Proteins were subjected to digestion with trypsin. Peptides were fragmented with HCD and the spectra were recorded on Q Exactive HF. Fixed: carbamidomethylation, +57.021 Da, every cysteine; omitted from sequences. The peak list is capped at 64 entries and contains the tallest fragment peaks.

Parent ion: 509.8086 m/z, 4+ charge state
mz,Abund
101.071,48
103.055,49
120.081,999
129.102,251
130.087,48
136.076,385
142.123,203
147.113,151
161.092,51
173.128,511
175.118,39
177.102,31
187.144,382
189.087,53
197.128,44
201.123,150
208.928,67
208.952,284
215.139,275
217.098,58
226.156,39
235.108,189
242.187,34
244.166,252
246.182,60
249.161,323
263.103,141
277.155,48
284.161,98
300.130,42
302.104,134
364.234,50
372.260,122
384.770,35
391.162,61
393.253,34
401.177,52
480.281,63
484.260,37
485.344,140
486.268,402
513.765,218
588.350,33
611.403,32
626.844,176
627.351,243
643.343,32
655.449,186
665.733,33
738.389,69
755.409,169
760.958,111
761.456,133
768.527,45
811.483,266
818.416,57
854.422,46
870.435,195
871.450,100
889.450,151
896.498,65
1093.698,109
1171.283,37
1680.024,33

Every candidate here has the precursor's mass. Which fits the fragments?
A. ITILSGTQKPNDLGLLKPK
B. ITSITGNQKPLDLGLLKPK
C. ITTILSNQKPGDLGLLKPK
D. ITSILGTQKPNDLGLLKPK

Option B: ITSITGNQKPLDLGLLKPK.

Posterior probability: 0.99
Assigned peaks: a2 = 187.14, b2 = 215.14, y15++ = 811.48, y2 = 244.17, y1-H2O = 129.10, y6 = 655.45, y1 = 147.11, y4 = 485.34, y14++ iso1 = 761.46, y3 = 372.26, y14++ = 760.96, y10 = 1093.70, b3-H2O = 284.16, internal TGNQ = 401.18, imm(Q) = 101.07, y1-NH3 = 130.09, y7 = 768.53, b2-H2O = 197.13, internal GNQ = 300.13, y2-H2O = 226.16, y7++ = 384.77, y11++ = 611.40
Probable second peptide in the scan: YILLHANAFPVDR (3+), giving y1 = 175.12, b2 = 277.16, y4 = 486.27, y7 = 818.42, y8 = 889.45, b8 = 896.50